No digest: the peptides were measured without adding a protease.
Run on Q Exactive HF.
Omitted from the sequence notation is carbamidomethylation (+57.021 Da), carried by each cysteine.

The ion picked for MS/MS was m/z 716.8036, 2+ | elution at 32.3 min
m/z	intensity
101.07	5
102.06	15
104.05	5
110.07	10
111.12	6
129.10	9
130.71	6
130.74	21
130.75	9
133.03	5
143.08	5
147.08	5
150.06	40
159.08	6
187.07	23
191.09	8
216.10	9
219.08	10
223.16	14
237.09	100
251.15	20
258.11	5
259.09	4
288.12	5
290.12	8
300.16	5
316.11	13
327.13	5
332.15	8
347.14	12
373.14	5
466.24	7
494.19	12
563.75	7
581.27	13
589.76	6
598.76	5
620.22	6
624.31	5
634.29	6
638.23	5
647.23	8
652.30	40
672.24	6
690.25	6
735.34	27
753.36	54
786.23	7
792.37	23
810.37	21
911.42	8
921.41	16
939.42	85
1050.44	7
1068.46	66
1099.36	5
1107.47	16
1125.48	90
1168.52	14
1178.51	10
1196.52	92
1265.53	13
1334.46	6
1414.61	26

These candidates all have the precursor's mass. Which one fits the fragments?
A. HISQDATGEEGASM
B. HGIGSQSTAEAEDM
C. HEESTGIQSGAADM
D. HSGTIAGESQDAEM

HISQDATGEEGASM, labeled A. How many b and y ions match? 14 for A, 2 for B, 3 for C and 4 for D.

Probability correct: 0.99
Assigned peaks:
mz,ion
101.07,immonium Q
102.06,immonium E
104.05,immonium M
110.07,immonium H
150.06,y1
159.08,int. TG
187.07,int. DA
216.10,int. SQ
219.08,y2-H2O
223.16,a2
237.09,y2
251.15,b2
258.11,int. EGA
259.09,int. EE
288.12,int. DAT
290.12,y3-H2O
316.11,int. GEE
347.14,y4-H2O
373.14,int. GEEG
466.24,b4
494.19,y5
581.27,b5
589.76,b12-H2O²⁺
598.76,b12²⁺
624.31,a6
634.29,b6-H2O
652.30,b6
735.34,b7-H2O
753.36,b7
792.37,b8-H2O
810.37,b8
911.42,a9
921.41,b9-H2O
939.42,b9
1050.44,b10-H2O
1068.46,b10
1107.47,b11-H2O
1125.48,b11
1168.52,a12
1178.51,b12-H2O
1196.52,b12
1265.53,b13-H2O